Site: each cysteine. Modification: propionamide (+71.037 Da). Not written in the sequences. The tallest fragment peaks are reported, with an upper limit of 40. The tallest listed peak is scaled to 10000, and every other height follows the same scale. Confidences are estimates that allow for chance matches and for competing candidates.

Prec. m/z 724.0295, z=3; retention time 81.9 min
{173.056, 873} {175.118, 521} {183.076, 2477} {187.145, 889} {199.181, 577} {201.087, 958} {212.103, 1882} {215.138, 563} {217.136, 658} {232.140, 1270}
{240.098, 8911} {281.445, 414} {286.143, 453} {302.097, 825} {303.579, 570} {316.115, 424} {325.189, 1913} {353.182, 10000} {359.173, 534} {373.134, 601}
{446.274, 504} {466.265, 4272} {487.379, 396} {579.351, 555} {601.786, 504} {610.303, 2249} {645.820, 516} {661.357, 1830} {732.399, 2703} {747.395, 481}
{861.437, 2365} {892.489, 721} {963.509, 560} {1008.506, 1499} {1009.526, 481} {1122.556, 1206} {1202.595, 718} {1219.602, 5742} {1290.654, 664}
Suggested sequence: [Formyl]-PGGLLLGDEAPNFEANTTIGR
Probability: 90%
Mods: formylation on the N-terminus
Molecular formula: C94H148N26O33
Mass error: -1.6 ppm
Share of listed intensity explained: 92%
Bonds covered: 15 of 20
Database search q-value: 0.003
Annotation: 173.056 -> GD internal, 175.118 -> y1, 183.076 -> b2, 187.145 -> TI-CO internal, 201.087 -> EA internal, 212.103 -> a3, 215.138 -> TI internal, 232.140 -> y2, 240.098 -> b3, 302.097 -> GDE internal, 316.115 -> DEA internal, 325.189 -> a4, 353.182 -> b4, 359.173 -> PNF internal, 373.134 -> GDEA internal, 446.274 -> y4, 466.265 -> b5, 579.351 -> b6, 601.786 -> y11-NH3++, 610.303 -> y11++, 645.820 -> y12++, 661.357 -> y6, 732.399 -> y7, 861.437 -> y8, 1008.506 -> y9, 1122.556 -> y10, 1202.595 -> y11-NH3, 1219.602 -> y11, 1290.654 -> y12

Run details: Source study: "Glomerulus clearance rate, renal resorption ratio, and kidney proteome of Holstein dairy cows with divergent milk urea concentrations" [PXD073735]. organism=Bos taurus. Recorded for this sample: strain: German Holstein; material: kidney cortex and medulla; medium: total mixed ration, 15% crude protein. The digest was prepared with trypsin. The experiment used Q Exactive HF as its mass spectrometer.